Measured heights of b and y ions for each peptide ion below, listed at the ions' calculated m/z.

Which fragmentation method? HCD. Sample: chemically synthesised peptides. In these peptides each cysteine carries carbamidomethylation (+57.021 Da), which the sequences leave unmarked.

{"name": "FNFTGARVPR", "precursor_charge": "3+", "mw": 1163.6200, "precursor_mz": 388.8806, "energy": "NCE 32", "peakList": [[175.119, 416, "y1"], [262.119, 38, "b2"], [272.172, 103, "y2"], [328.204, 79, "y6^2+"], [378.727, 295, "y7^2+"], [452.262, 999, "y8^2+"], [509.283, 299, "y9^2+"]]}

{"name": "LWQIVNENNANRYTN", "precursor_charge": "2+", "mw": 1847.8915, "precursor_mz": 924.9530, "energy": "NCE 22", "peakList": [[133.061, 19, "y1"], [234.108, 155, "y2"], [300.171, 413, "b2"], [397.172, 194, "y3"], [428.229, 999, "b3"], [541.313, 528, "b4"], [553.273, 149, "y4"], [640.382, 387, "b5"], [667.316, 184, "y5"], [726.871, 202, "b12^2+"], [738.353, 144, "y6"], [754.425, 110, "b6"], [775.371, 464, "y13^2+"], [808.402, 313, "b13^2+"], [852.396, 155, "y7"], [858.926, 595, "b14^2+"], [868.411, 129, "y14^2+"], [883.467, 127, "b7"], [966.439, 304, "y8"], [997.510, 46, "b8"], [1095.481, 228, "y9"], [1111.553, 51, "b9"], [1182.590, 85, "b10"], [1209.524, 771, "y10"], [1296.633, 43, "b11"], [1308.593, 530, "y11"], [1421.677, 268, "y12"], [1452.734, 120, "b12"], [1549.735, 97, "y13"], [1615.798, 31, "b13"]]}

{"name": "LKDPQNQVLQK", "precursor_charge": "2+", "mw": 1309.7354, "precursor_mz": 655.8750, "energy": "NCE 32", "peakList": [[147.113, 171, "y1"], [242.186, 359, "b2"], [275.171, 143, "y2"], [357.213, 526, "b3"], [388.255, 178, "y3"], [412.717, 30, "b7^2+"], [477.772, 204, "y8^2+"], [487.324, 76, "y4"], [535.285, 88, "y9^2+"], [582.325, 31, "b5"], [599.333, 241, "y10^2+"], [615.382, 53, "y5"], [696.367, 27, "b6"], [729.425, 127, "y6"], [824.426, 20, "b7"], [857.484, 64, "y7"], [923.495, 96, "b8"], [954.537, 999, "y8"], [1036.579, 88, "b9"], [1069.564, 530, "y9"], [1164.637, 22, "b10"], [1197.659, 18, "y10"]]}

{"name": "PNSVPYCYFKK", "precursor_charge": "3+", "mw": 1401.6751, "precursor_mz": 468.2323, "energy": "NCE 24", "peakList": [[147.113, 139, "y1"], [211.642, 9, "y3^2+"], [212.103, 181, "b2"], [275.208, 97, "y2"], [293.173, 55, "y4^2+"], [299.135, 106, "b3"], [373.189, 148, "y5^2+"], [398.203, 395, "b4"], [422.276, 158, "y3"], [454.720, 12, "y6^2+"], [495.256, 357, "b5"], [503.247, 999, "y7^2+"], [552.781, 120, "y8^2+"], [585.340, 436, "y4"], [596.297, 152, "y9^2+"], [628.792, 6, "b10^2+"], [653.318, 330, "y10^2+"], [658.320, 123, "b6"], [745.370, 531, "y5"], [818.350, 31, "b7"], [908.433, 115, "y6"], [981.413, 11, "b8"], [1005.486, 476, "y7"], [1104.555, 14, "y8"], [1128.482, 7, "b9"]]}

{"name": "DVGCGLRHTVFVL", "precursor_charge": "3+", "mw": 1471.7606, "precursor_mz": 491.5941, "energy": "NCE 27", "peakList": [[132.102, 477, "y1"], [215.103, 129, "b2"], [231.170, 75, "y2"], [378.239, 27, "y3"], [498.738, 178, "b9^2+"], [548.272, 484, "b10^2+"], [621.806, 999, "b11^2+"], [629.840, 425, "y11^2+"], [671.340, 342, "b12^2+"], [1095.536, 17, "b10"]]}

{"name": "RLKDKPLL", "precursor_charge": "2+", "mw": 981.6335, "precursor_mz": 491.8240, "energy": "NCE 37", "peakList": [[132.102, 34, "y1"], [245.186, 86, "y2"], [270.192, 34, "b2"], [321.208, 281, "b5^2+"], [342.239, 178, "y3"], [369.735, 398, "b6^2+"], [398.287, 98, "b3"], [426.277, 515, "b7^2+"], [470.334, 32, "y4"], [513.314, 699, "b4"], [641.409, 999, "b5"], [738.462, 51, "b6"], [851.546, 22, "b7"]]}

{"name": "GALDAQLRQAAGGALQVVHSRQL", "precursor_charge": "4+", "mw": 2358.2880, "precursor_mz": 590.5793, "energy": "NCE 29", "peakList": [[129.066, 71, "b2"], [132.102, 140, "y1"], [242.150, 113, "b3"], [357.177, 53, "b4"], [370.214, 44, "y6^2+"], [416.262, 73, "y3"], [419.748, 32, "y7^2+"], [483.778, 37, "y8^2+"], [503.294, 93, "y4"], [512.780, 53, "b10^2+"], [540.320, 39, "y9^2+"], [564.320, 143, "y16^3+"], [576.810, 117, "b12^2+"], [602.015, 101, "y17^3+"], [604.349, 69, "y11^2+"], [632.860, 214, "y12^2+"], [640.353, 143, "y5"], [644.701, 264, "y18^3+"], [668.378, 624, "y13^2+"], [668.380, 624, "y19^3+"], [697.381, 49, "b15^2+"], [700.719, 57, "b21^3+"], [703.897, 40, "y14^2+"], [706.722, 999, "y20^3+"], [739.421, 209, "y6"], [744.417, 344, "y21^3+"], [838.489, 104, "y7"], [953.516, 46, "b9"], [966.548, 86, "y8"]]}

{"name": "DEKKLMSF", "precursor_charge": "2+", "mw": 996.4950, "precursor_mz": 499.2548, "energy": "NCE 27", "peakList": [[166.086, 999, "y1"], [245.077, 95, "b2"], [253.118, 305, "y2"], [377.220, 119, "y6^2+"], [416.715, 80, "b7^2+"], [441.741, 389, "y7^2+"], [625.338, 139, "y5"], [745.391, 216, "b6"], [753.433, 260, "y6"], [832.423, 207, "b7"]]}

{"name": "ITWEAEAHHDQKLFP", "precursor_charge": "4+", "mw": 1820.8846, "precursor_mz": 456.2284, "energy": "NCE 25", "peakList": [[116.071, 926, "y1"], [215.139, 468, "b2"], [263.139, 429, "y2"], [431.551, 92, "y11^3+"], [442.735, 88, "y7^2+"], [511.264, 110, "y8^2+"], [530.261, 92, "b4"], [536.592, 311, "y13^3+"], [546.783, 187, "y9^2+"], [570.274, 380, "y14^3+"], [611.304, 166, "y10^2+"], [646.823, 658, "y11^2+"], [711.344, 999, "y12^2+"], [723.842, 84, "b12^2+"]]}

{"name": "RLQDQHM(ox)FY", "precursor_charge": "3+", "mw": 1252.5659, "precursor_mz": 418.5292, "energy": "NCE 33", "peakList": [[182.081, 999, "y1"], [270.192, 169, "b2"], [329.150, 41, "y2"], [389.701, 487, "b6^2+"], [398.251, 80, "b3"], [463.219, 196, "b7^2+"], [513.278, 275, "b4"], [641.337, 390, "b5"], [778.395, 138, "b6"]]}

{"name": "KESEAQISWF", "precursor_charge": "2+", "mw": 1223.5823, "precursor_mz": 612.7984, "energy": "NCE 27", "peakList": [[166.086, 548, "y1"], [258.145, 24, "b2"], [273.132, 6, "b5^2+"], [337.161, 51, "b6^2+"], [345.177, 25, "b3"], [352.166, 441, "y2"], [393.703, 28, "b7^2+"], [437.219, 115, "b8^2+"], [439.198, 98, "y3"], [474.219, 70, "b4"], [530.259, 42, "b9^2+"], [545.257, 95, "b5"], [552.282, 40, "y4"], [673.315, 342, "b6"], [680.340, 21, "y5"], [751.377, 17, "y6"], [786.399, 639, "b7"], [873.431, 999, "b8"], [1059.510, 379, "b9"]]}

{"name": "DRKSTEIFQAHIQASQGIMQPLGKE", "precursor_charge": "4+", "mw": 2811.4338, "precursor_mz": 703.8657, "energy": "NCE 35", "peakList": [[148.060, 326, "y1"], [272.135, 23, "b2"], [272.160, 119, "y5^2+"], [276.155, 285, "y2"], [333.177, 328, "y3"], [415.722, 32, "b7^2+"], [438.558, 45, "b11^3+"], [446.261, 116, "y4"], [489.256, 25, "b8^2+"], [518.939, 105, "b13^3+"], [542.618, 83, "b14^3+"], [543.314, 999, "y5"], [553.285, 26, "b9^2+"], [571.629, 81, "b15^3+"], [588.310, 23, "b5"], [588.804, 38, "b10^2+"], [614.315, 26, "b16^3+"], [633.322, 113, "b17^3+"], [657.333, 266, "b11^2+"], [671.372, 61, "y6"], [699.370, 34, "y19^3+"], [713.875, 153, "b12^2+"], [717.353, 72, "b6"], [777.905, 291, "b13^2+"], [802.413, 259, "y7"], [813.423, 237, "b14^2+"], [830.437, 70, "b7"], [856.939, 134, "b15^2+"], [918.475, 43, "y17^2+"], [920.969, 83, "b16^2+"], [949.479, 573, "b17^2+"], [972.518, 94, "y9"], [977.505, 43, "b8"], [992.009, 64, "y18^2+"], [1006.021, 172, "b18^2+"], [1105.564, 44, "b9"], [1135.571, 32, "b20^2+"], [1176.601, 40, "b10"]]}

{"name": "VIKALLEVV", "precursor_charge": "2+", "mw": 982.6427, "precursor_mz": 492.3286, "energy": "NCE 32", "peakList": [[118.086, 713, "y1"], [213.160, 134, "b2"], [217.155, 474, "y2"], [319.734, 28, "b6^2+"], [341.255, 41, "b3"], [384.255, 62, "b7^2+"], [412.292, 175, "b4"], [525.376, 228, "b5"], [638.460, 270, "b6"], [767.503, 999, "b7"], [771.497, 270, "y7"], [866.571, 171, "b8"], [884.582, 42, "y8"]]}

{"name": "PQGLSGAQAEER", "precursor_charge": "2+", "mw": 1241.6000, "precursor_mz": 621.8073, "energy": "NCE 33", "peakList": [[175.119, 165, "y1"], [226.119, 807, "b2"], [283.140, 453, "b3"], [304.162, 224, "y2"], [352.172, 12, "y6^2+"], [396.224, 197, "b4"], [424.199, 27, "y8^2+"], [433.204, 82, "y3"], [480.741, 16, "y9^2+"], [483.256, 53, "b5"], [504.241, 198, "y4"], [573.281, 85, "y11^2+"], [611.315, 29, "b7"], [632.300, 145, "y5"], [703.337, 101, "y6"], [739.373, 21, "b8"], [760.358, 331, "y7"], [847.390, 719, "y8"], [939.453, 25, "b10"], [960.474, 145, "y9"], [1017.496, 999, "y10"], [1068.496, 9, "b11"], [1145.555, 163, "y11"]]}